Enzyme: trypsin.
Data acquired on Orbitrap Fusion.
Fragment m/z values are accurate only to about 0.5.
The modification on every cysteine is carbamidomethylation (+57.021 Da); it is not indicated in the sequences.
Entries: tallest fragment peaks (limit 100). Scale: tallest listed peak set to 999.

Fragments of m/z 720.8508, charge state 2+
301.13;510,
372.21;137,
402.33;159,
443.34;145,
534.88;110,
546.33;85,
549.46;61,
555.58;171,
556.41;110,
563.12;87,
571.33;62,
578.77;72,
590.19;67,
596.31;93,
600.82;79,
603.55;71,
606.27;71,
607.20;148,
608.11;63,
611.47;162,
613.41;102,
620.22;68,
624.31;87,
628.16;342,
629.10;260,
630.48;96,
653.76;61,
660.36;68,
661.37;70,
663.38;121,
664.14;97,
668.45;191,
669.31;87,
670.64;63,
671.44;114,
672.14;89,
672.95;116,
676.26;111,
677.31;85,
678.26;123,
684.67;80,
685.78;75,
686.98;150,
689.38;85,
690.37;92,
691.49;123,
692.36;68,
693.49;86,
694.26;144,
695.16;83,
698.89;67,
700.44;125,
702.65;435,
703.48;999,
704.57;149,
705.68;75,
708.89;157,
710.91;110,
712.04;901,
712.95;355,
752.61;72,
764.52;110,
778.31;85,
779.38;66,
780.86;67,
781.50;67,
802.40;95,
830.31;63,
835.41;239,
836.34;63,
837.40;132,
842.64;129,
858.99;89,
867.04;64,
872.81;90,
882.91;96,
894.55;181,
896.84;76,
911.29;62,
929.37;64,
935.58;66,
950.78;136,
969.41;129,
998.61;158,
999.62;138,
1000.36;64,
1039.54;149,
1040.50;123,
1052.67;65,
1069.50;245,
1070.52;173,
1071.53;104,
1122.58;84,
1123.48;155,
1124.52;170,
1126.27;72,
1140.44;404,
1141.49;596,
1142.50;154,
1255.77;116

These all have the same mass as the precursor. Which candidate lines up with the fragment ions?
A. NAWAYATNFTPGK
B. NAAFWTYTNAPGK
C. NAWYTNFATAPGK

A

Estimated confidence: almost certain, 99%
Assigned peaks:
712.04 → precursor-H2O^2+
301.13 → y(3)
1140.44 → b(10)
628.16 → y(11)^2+
1069.50 → y(10)
835.41 → y(8)
1070.52 → y(10) isotope
402.33 → y(4)
998.61 → y(9)
1123.48 → b(10)-NH3
1039.54 → b(9)
443.34 → b(4)
372.21 → b(3)
1040.50 → b(9) isotope
663.38 → y(6)
1255.77 → y(11)
764.52 → y(7)
778.31 → b(7)
1122.58 → b(10)-H2O
606.27 → b(5)
660.36 → b(6)-NH3
836.34 → y(8) isotope
549.46 → y(5)